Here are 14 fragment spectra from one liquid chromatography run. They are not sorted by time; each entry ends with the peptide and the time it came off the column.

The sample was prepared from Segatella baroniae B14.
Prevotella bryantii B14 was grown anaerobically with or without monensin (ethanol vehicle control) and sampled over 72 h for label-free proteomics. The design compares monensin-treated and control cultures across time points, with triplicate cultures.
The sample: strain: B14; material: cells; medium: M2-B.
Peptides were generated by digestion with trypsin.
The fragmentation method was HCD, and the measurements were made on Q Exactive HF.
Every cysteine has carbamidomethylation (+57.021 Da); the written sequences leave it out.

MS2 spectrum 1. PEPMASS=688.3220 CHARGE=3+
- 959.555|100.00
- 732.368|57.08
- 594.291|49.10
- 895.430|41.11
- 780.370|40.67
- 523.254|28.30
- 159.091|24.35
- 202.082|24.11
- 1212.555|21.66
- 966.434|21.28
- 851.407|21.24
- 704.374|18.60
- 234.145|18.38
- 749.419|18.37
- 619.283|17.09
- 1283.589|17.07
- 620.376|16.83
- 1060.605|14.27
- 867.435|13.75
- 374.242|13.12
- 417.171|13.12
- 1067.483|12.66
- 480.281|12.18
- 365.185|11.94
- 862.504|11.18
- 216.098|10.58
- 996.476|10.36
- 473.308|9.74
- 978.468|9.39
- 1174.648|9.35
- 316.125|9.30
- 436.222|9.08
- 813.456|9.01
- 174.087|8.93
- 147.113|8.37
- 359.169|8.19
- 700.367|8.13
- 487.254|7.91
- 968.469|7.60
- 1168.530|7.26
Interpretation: SDRPYLYTTDAWASAMSK (prob. 99%)
Peak labels: 147.11 (y1) | 159.09 (W immonium) | 234.15 (y2) | 359.17 (b3) | 365.19 (y3) | 436.22 (y4) | 523.25 (y5) | 594.29 (y6) | 619.28 (b5) | 704.37 (a6) | 732.37 (b6) | 780.37 (y7) | 851.41 (y8) | 867.44 (a7) | 895.43 (b7) | 966.43 (y9) | 978.47 (b8-H2O) | 996.48 (b8) | 1067.48 (y10) | 1168.53 (y11) | 1212.56 (b10) | 1283.59 (b11)
Probably mixed in: NSNTPLEFVNIK (2+), giving 202.08 (b2) | 316.13 (b3) | 374.24 (y3) | 417.17 (b4) | 473.31 (y4) | 620.38 (y5) | 749.42 (y6) | 862.50 (y7) | 959.56 (y8) | 1060.61 (y9) | 1174.65 (y10)
Recorded at 66.4 min

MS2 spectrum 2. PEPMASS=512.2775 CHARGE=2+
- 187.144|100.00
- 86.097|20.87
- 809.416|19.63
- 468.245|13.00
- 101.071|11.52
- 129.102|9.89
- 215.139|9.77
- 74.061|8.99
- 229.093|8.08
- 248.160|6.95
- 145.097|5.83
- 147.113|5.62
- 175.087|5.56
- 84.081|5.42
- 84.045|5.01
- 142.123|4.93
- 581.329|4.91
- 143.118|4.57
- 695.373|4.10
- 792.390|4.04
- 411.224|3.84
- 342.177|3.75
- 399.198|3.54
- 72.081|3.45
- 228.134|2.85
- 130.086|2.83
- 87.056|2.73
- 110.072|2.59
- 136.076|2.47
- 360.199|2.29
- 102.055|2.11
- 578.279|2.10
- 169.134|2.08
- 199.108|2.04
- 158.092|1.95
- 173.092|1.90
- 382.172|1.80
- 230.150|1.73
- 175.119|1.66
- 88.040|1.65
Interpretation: TINNIGYTK (prob. 99%)
Peak labels: 74.06 (a1) | 84.08 (K-NH3 immonium) | 86.10 (L/I immonium) | 87.06 (N immonium) | 129.10 (y1-H2O) | 130.09 (y1-NH3) | 136.08 (Y immonium) | 147.11 (y1) | 187.14 (a2) | 215.14 (b2) | 228.13 (int IN) | 229.09 (int NN) | 230.15 (y2-H2O) | 248.16 (y2) | 342.18 (int INN) | 399.20 (int NNIG) | 411.22 (y3) | 468.25 (y4) | 581.33 (y5) | 695.37 (y6) | 792.39 (y7-NH3) | 809.42 (y7)
Recorded at 38.1 min

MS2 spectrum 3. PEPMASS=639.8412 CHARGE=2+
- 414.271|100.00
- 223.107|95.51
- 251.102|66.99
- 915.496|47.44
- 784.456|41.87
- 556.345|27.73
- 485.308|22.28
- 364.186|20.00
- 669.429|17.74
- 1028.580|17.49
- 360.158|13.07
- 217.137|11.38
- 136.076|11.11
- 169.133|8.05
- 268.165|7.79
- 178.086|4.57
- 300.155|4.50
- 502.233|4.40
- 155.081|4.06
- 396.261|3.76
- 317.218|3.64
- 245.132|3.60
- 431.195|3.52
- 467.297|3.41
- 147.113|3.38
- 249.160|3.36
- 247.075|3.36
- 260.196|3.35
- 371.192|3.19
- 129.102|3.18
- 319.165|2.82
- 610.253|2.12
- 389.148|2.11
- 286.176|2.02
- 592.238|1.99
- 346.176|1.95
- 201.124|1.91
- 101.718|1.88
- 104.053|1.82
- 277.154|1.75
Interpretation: SYIMDIAAPGLK (prob. 99%)
Peak labels: 104.05 (M immonium) | 129.10 (y1-H2O) | 136.08 (Y immonium) | 147.11 (y1) | 155.08 (int PG) | 217.14 (int IM-CO) | 223.11 (a2) | 245.13 (int IM) | 247.08 (int MD) | 249.16 (int YI-CO) | 251.10 (b2) | 260.20 (y2) | 268.17 (int PGL) | 277.15 (int YI) | 300.16 (int DIA) | 317.22 (y3) | 346.18 (b3-H2O) | 360.16 (int IMD) | 364.19 (b3) | 371.19 (int DIAA) | 396.26 (y4-H2O) | 414.27 (y4) | 431.20 (int MDIA) | 485.31 (y5) | 556.35 (y6) | 592.24 (b5-H2O) | 610.25 (b5) | 669.43 (y7) | 784.46 (y8) | 915.50 (y9) | 1028.58 (y10)
Recorded at 68.6 min

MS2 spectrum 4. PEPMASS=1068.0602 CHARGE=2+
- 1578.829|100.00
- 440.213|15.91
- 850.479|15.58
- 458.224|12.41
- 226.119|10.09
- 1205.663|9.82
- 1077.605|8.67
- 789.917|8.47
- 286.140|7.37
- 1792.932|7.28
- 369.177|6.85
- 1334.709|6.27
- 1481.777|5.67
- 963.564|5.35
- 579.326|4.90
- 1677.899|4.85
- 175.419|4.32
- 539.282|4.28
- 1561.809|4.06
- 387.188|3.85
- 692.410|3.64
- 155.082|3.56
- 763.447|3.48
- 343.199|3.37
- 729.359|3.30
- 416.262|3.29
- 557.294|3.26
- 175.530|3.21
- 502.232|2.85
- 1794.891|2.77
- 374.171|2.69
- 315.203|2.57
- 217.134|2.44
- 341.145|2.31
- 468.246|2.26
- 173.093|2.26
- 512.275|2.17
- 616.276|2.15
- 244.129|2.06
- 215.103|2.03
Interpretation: ATAVDVPFEQNISALYAAVR (prob. 99%)
Peak labels: 155.08 (b2-H2O) | 173.09 (b2) | 215.10 (int VD) | 226.12 (b3-H2O) | 244.13 (b3) | 286.14 (int AVD) | 315.20 (a4) | 343.20 (b4) | 374.17 (int PFE) | 387.19 (int TAVD) | 416.26 (y4) | 440.21 (b5-H2O) | 458.22 (b5) | 502.23 (int PFEQ) | 539.28 (b6-H2O) | 557.29 (b6) | 579.33 (y5) | 616.28 (int PFEQN) | 692.41 (y6) | 729.36 (int PFEQNI) | 763.45 (y7) | 789.92 (y14++) | 850.48 (y8) | 963.56 (y9) | 1077.61 (y10) | 1205.66 (y11) | 1334.71 (y12) | 1481.78 (y13) | 1561.81 (y14-NH3) | 1578.83 (y14) | 1677.90 (y15) | 1792.93 (y16)
Recorded at 83.8 min

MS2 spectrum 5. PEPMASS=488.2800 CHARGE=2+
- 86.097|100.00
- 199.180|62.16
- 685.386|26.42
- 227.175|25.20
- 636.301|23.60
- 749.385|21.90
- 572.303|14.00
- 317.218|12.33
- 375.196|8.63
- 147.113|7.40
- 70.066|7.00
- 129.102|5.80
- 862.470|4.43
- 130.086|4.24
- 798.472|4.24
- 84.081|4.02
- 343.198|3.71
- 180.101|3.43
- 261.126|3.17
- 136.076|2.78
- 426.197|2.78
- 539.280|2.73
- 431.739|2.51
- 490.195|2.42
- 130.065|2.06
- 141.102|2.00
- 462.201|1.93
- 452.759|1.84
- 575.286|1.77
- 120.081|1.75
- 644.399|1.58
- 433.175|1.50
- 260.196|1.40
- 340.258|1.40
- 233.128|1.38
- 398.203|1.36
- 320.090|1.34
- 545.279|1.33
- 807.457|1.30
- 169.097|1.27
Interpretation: LLIM(ox)GDGLK (prob. 99%)
Peak labels: 84.08 (K-NH3 immonium) | 86.10 (L/I immonium) | 129.10 (y1-H2O) | 130.09 (y1-NH3) | 147.11 (y1) | 199.18 (a2) | 227.18 (b2) | 260.20 (y2) | 261.13 (int IM(ox)) | 317.22 (y3) | 320.09 (int M(ox)GD) | 340.26 (b3) | 343.20 (y7-CH4SO++) | 375.20 (y7++) | 431.74 (y8++) | 433.18 (int IM(ox)GD) | 572.30 (y6-CH4SO) | 636.30 (y6) | 685.39 (y7-CH4SO) | 749.39 (y7) | 798.47 (y8-CH4SO) | 862.47 (y8)
Recorded at 54.0 min

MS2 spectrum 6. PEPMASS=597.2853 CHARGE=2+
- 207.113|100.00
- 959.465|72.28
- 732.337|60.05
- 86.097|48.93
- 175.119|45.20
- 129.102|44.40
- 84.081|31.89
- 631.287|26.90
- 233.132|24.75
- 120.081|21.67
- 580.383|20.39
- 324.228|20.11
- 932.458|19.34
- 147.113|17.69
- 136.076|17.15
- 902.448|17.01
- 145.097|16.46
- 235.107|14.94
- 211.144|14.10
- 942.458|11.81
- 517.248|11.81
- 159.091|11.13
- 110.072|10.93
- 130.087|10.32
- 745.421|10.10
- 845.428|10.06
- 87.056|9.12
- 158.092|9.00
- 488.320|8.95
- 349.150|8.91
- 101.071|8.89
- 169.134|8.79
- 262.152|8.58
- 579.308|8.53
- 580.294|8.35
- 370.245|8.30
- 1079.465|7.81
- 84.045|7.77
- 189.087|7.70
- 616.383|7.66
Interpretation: SFGGLTNNNNR (prob. 99%)
Peak labels: 86.10 (L/I immonium) | 87.06 (N immonium) | 120.08 (F immonium) | 158.09 (y1-NH3) | 175.12 (y1) | 207.11 (a2) | 235.11 (b2) | 349.15 (b4) | 517.25 (y4) | 631.29 (y5) | 732.34 (y6) | 845.43 (y7) | 902.45 (y8) | 959.47 (y9)
Recorded at 39.5 min

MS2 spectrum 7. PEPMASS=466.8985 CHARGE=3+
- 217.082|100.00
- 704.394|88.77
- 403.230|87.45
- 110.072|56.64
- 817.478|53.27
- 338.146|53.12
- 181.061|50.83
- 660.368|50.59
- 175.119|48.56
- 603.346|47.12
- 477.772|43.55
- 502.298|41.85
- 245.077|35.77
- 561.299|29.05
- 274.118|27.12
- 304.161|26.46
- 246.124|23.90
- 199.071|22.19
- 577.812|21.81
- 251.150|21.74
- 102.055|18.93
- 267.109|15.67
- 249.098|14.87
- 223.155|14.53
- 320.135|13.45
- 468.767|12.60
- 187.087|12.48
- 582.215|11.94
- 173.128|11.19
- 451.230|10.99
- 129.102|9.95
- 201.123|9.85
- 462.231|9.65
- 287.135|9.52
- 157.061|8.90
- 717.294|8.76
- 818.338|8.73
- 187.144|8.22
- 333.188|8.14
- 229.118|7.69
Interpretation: DEAEHLTTVVER (prob. 99%)
Peak labels: 102.06 (E immonium) | 110.07 (H immonium) | 173.13 (int TV-CO) | 175.12 (y1) | 201.12 (int TV) | 217.08 (a2) | 223.16 (int HL-CO) | 229.12 (int VE) | 245.08 (b2) | 249.10 (int EH-H2O) | 251.15 (int HL) | 267.11 (int EH) | 287.14 (y2-NH3) | 304.16 (y2) | 320.14 (int AEH-H2O) | 338.15 (int AEH) | 403.23 (y3) | 451.23 (int AEHL) | 468.77 (y8-H2O++) | 477.77 (y8++) | 502.30 (y4) | 577.81 (y10++) | 582.22 (b5) | 603.35 (y5) | 704.39 (y6) | 817.48 (y7)
Recorded at 45.8 min

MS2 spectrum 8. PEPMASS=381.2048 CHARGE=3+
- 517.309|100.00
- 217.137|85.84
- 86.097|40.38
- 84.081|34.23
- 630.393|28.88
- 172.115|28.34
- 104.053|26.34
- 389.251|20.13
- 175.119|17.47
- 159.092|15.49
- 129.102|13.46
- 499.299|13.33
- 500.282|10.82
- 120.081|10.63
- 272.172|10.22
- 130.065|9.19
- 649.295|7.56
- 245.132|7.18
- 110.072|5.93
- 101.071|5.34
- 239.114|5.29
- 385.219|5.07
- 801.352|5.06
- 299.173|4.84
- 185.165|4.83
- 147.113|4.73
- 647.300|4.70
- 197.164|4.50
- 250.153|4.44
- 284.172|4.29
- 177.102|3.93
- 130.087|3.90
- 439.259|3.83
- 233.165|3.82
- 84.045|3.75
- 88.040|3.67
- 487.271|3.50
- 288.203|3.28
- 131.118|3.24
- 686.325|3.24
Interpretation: KIVDWDTHK (prob. 99%)
Peak labels: 84.08 (K-NH3 immonium) | 86.10 (L/I immonium) | 88.04 (D immonium) | 110.07 (H immonium) | 129.10 (y1-H2O) | 130.09 (y1-NH3) | 147.11 (y1) | 159.09 (W immonium) | 284.17 (y2) | 385.22 (y3) | 439.26 (b4-NH3) | 686.33 (y5) | 801.35 (y6)
Recorded at 36.9 min

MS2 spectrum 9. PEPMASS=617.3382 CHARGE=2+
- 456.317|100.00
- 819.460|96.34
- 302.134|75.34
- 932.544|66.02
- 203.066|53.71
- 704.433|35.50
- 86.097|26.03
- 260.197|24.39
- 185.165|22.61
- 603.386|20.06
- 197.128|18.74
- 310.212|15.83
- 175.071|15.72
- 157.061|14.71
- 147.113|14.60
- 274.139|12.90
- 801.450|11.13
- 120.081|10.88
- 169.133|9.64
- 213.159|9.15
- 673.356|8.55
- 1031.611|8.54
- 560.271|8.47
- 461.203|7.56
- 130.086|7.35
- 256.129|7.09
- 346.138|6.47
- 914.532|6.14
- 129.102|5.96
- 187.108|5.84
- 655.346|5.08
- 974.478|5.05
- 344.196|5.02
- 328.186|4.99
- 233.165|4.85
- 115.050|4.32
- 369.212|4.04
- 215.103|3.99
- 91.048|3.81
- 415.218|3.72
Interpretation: SDVLDTFPVIK (prob. 99%)
Peak labels: 86.10 (L/I immonium) | 120.08 (F immonium) | 129.10 (y1-H2O) | 130.09 (y1-NH3) | 147.11 (y1) | 169.13 (int PV-CO) | 175.07 (a2) | 185.17 (int VL-CO) | 187.11 (int DV-CO) | 197.13 (int PV) | 203.07 (b2) | 213.16 (int VL) | 215.10 (int DV) | 260.20 (y2) | 274.14 (a3) | 302.13 (b3) | 310.21 (int PVI) | 328.19 (int DVL) | 344.20 (int FPV) | 415.22 (b4) | 456.32 (y4) | 461.20 (int DTFP) | 603.39 (y5) | 704.43 (y6) | 801.45 (y7-H2O) | 819.46 (y7) | 914.53 (y8-H2O) | 932.54 (y8) | 974.48 (b9) | 1031.61 (y9)
Recorded at 71.5 min

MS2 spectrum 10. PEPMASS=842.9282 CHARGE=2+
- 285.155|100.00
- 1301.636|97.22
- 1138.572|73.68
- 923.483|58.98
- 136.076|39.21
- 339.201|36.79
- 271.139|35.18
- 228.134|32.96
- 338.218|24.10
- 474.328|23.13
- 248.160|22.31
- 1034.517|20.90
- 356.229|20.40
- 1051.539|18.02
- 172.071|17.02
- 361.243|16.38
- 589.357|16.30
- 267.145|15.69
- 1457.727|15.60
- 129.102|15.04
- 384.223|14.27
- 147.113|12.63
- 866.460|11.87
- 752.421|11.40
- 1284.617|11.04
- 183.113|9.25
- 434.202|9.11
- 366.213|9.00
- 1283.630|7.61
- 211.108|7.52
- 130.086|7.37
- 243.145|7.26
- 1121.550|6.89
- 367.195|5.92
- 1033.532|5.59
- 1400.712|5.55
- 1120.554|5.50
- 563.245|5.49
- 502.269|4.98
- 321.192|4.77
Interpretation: INGVYSQGNYDLLTK (prob. 99%)
Peak labels: 129.10 (y1-H2O) | 130.09 (y1-NH3) | 136.08 (Y immonium) | 147.11 (y1) | 172.07 (int NG) | 211.11 (b2-NH3) | 228.13 (b2) | 248.16 (y2) | 267.15 (b3-H2O) | 271.14 (int NGV) | 285.16 (b3) | 356.23 (a4) | 361.24 (y3) | 366.21 (b4-H2O) | 367.20 (b4-NH3) | 384.22 (b4) | 434.20 (int NGVY) | 474.33 (y4) | 589.36 (y5) | 752.42 (y6) | 866.46 (y7) | 923.48 (y8) | 1033.53 (y9-H2O) | 1034.52 (y9-NH3) | 1051.54 (y9) | 1120.55 (y10-H2O) | 1121.55 (y10-NH3) | 1138.57 (y10) | 1283.63 (y11-H2O) | 1284.62 (y11-NH3) | 1301.64 (y11) | 1400.71 (y12) | 1457.73 (y13)
Recorded at 60.2 min

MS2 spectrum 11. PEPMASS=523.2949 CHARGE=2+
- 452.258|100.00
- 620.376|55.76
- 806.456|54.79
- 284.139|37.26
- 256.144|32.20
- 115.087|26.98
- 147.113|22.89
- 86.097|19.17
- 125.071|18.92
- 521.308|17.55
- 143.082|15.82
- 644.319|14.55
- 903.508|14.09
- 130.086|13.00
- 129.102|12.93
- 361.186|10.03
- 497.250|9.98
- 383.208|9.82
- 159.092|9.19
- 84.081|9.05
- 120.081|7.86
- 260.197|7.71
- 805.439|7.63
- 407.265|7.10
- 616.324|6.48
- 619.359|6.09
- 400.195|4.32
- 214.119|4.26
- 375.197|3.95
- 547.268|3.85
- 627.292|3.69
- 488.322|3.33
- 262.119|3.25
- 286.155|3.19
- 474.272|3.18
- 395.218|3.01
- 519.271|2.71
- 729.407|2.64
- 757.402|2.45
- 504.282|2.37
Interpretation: AAPWVNFLK (prob. 99%)
Peak labels: 84.08 (K-NH3 immonium) | 86.10 (L/I immonium) | 115.09 (a2) | 120.08 (F immonium) | 125.07 (b2-H2O) | 129.10 (y1-H2O) | 130.09 (y1-NH3) | 143.08 (b2) | 147.11 (y1) | 159.09 (W immonium) | 214.12 (int VN) | 256.14 (int PW-CO) | 260.20 (y2) | 262.12 (int NF) | 284.14 (int PW) | 286.16 (int WV) | 361.19 (int VNF) | 383.21 (int PWV) | 395.22 (y6-NH3++) | 400.20 (int WVN) | 407.27 (y3) | 452.26 (y7++) | 474.27 (int VNFL) | 497.25 (int PWVN) | 504.28 (y4-NH3) | 521.31 (y4) | 547.27 (int WVNF) | 620.38 (y5) | 644.32 (int PWVNF) | 757.40 (int PWVNFL) | 806.46 (y6) | 903.51 (y7)
Recorded at 75.9 min

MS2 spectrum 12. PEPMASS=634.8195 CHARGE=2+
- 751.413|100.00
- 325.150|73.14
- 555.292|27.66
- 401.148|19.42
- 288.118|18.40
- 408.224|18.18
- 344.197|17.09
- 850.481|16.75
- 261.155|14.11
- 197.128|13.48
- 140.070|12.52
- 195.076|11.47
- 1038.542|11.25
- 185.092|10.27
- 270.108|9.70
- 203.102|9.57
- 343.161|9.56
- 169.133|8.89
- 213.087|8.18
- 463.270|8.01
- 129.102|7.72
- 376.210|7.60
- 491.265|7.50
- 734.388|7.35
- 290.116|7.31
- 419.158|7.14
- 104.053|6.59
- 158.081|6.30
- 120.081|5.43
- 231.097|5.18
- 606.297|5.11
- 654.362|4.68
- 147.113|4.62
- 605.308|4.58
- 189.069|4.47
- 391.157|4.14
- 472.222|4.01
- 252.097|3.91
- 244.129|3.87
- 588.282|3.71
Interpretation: ETGMVPVFFNK (prob. 99%)
Peak labels: 104.05 (M immonium) | 120.08 (F immonium) | 129.10 (y1-H2O) | 147.11 (y1) | 169.13 (int VP-CO) | 189.07 (int GM) | 197.13 (int VP) | 203.10 (a2) | 213.09 (b2-H2O) | 231.10 (b2) | 244.13 (y2-NH3) | 261.16 (y2) | 270.11 (b3-H2O) | 288.12 (b3) | 290.12 (int TGM) | 344.20 (int PVF) | 376.21 (y6++) | 401.15 (b4-H2O) | 408.22 (y3) | 419.16 (b4) | 491.27 (y8++) | 555.29 (y4) | 605.31 (int PVFFN) | 654.36 (y5) | 734.39 (y6-NH3) | 751.41 (y6) | 850.48 (y7) | 1038.54 (y9)
Recorded at 69.2 min

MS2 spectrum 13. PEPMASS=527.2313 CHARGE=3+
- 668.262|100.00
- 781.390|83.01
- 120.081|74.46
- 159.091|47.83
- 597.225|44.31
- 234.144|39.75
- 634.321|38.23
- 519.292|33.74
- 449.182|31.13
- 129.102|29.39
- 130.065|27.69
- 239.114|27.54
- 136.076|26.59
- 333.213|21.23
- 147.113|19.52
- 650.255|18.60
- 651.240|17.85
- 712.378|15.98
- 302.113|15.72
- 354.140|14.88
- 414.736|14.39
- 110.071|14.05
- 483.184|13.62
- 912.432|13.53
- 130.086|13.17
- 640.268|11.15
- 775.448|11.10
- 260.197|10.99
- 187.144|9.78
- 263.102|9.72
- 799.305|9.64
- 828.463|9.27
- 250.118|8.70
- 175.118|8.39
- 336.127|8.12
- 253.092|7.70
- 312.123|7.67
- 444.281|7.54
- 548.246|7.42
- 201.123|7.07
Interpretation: THDENAMFDWVSK (prob. 99%)
Peak labels: 110.07 (H immonium) | 120.08 (F immonium) | 129.10 (y1-H2O) | 130.09 (y1-NH3) | 147.11 (y1) | 159.09 (W immonium) | 234.14 (y2) | 239.11 (b2) | 253.09 (int HD) | 263.10 (int FD) | 302.11 (int DW) | 333.21 (y3) | 336.13 (b3-H2O) | 354.14 (b3) | 449.18 (int FDW) | 483.18 (b4) | 519.29 (y4) | 548.25 (int FDWV) | 597.23 (b5) | 634.32 (y5) | 640.27 (a6) | 650.26 (b6-H2O) | 651.24 (b6-NH3) | 668.26 (b6) | 781.39 (y6) | 799.31 (b7) | 912.43 (y7)
Recorded at 64.1 min

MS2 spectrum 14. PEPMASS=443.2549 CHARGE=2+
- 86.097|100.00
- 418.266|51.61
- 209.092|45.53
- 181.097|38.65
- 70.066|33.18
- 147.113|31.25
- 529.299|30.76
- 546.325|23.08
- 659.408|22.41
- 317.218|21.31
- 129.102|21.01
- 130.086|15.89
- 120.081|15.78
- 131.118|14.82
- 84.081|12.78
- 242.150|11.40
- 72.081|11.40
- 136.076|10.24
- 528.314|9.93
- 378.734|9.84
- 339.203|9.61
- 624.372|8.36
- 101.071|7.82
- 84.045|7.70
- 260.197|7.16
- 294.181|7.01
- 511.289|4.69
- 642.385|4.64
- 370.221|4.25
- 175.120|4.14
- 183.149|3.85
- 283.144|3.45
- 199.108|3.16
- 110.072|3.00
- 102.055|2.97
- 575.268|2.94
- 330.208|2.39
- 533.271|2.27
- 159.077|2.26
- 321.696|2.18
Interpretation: EPLQTGLK (prob. 99%)
Peak labels: 70.07 (P immonium) | 84.05 (E-H2O immonium) | 84.08 (K-NH3 immonium) | 86.10 (L/I immonium) | 101.07 (Q immonium) | 102.06 (a1) | 129.10 (y1-H2O) | 130.09 (y1-NH3) | 147.11 (y1) | 159.08 (int TG) | 199.11 (a2) | 209.09 (b2-H2O) | 242.15 (int LQ) | 260.20 (y2) | 317.22 (y3) | 321.70 (y6-NH3++) | 330.21 (y6++) | 339.20 (int PLQ) | 370.22 (y7-NH3++) | 378.73 (y7++) | 418.27 (y4) | 528.31 (y5-H2O) | 529.30 (y5-NH3) | 546.33 (y5) | 642.39 (y6-NH3) | 659.41 (y6)
Recorded at 38.5 min